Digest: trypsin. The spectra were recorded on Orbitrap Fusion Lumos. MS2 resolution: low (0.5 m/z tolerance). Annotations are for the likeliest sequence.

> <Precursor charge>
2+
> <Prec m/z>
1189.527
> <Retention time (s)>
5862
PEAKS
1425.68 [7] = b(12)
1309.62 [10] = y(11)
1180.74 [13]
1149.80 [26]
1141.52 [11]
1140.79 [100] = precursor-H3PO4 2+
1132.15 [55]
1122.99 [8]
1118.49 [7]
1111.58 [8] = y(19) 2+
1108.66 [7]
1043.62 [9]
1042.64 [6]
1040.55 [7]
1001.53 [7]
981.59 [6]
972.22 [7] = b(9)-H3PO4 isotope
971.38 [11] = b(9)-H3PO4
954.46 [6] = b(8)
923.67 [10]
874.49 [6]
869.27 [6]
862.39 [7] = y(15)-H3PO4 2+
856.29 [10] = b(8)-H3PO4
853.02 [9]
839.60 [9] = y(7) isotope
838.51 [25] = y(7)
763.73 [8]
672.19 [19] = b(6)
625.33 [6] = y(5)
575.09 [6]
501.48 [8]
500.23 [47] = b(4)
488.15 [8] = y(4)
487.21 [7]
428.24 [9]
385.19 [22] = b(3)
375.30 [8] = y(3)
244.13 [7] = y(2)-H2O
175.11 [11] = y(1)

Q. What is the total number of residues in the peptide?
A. 20 residues long.

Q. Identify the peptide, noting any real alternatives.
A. RLDDGDS(+79.97)DDENLDVNHIISR (very high)